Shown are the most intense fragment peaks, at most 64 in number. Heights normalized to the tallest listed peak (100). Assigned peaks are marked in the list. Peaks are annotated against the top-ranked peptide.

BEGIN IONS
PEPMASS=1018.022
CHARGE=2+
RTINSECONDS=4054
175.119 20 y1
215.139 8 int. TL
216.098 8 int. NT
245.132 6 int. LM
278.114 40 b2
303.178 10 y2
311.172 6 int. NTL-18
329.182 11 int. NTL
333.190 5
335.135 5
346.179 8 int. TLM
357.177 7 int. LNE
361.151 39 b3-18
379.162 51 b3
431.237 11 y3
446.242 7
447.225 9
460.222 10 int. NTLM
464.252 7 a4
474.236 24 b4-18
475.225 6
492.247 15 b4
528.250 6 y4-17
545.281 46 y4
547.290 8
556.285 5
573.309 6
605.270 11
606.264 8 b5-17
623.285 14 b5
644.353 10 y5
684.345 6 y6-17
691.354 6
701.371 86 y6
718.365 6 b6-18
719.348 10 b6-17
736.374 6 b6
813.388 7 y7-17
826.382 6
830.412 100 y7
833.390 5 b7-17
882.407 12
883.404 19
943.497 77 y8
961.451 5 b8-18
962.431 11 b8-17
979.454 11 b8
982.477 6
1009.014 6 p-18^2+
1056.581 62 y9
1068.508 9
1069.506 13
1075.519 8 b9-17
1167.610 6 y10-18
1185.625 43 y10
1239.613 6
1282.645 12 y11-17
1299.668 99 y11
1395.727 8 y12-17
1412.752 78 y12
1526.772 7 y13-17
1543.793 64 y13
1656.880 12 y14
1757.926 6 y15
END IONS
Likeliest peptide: YNTLMLNELIEGVNQQR
Confidence: 0.99
Theoretical neutral mass: 2034.0204 Da | Matched intensity: 89% | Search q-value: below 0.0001 | Source protein: Outer membrane protein assembly factor BamC (bamC, A0A6L9JHH5) | Location: 198-214 | Taxon: Photorhabdus laumondii | Neutral mass: 2034.029 Da

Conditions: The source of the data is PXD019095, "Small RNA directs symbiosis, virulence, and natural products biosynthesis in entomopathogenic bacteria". Biological source: Photorhabdus laumondii. The protease here was trypsin. The data come from Q Exactive.